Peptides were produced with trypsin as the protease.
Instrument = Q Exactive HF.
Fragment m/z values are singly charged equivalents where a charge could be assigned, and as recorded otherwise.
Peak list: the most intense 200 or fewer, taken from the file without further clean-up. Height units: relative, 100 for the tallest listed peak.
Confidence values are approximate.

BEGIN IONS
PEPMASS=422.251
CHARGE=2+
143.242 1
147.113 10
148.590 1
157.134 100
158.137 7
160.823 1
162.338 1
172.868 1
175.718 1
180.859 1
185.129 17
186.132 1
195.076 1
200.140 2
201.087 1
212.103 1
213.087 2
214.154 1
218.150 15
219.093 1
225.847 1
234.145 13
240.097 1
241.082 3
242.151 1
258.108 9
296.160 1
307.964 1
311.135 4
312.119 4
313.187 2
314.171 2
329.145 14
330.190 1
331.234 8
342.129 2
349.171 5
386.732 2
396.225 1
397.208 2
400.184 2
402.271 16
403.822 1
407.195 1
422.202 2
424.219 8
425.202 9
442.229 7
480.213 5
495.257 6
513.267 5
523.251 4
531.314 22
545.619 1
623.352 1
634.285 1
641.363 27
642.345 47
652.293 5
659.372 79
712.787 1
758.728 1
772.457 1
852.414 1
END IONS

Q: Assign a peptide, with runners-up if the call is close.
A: AIQEALAK
Posterior probability: 0.99

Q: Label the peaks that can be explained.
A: 147.11: y1 +K, 218.15: y2 +A, 331.23: y3 +L, 402.27: y4 +A, 531.31: y5 +E, 659.37: y6 +Q, 330.19: y6^2, 772.46: y7 +I, 386.73: y7^2, 185.13: b2 +AI, 313.19: b3 +Q, 442.23: b4 +E, 513.27: b5 +A, 200.14: y2-H2O, 641.36: y6-H2O, 642.35: y6-NH3, 296.16: b3-NH3, 424.22: b4-H2O, 425.20: b4-NH3, 495.26: b5-H2O, 157.13: a2, 201.09: int(EA), 214.15: int(IQ-CO), 240.10: int(QE-H2O), 242.15: int(IQ), 258.11: int(QE), 311.14: int(QEA-H2O), 314.17: int(EAL), 329.15: int(QEA), 158.14: a2 iso1, 186.13: b2 iso1

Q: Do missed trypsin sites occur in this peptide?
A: No missed cleavages.

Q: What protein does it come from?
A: Eukaryotic translation initiation factor 5B (Eif5b, Q05D44), residues 342 to 349.

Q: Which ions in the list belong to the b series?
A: b2, b3, b4 and b5.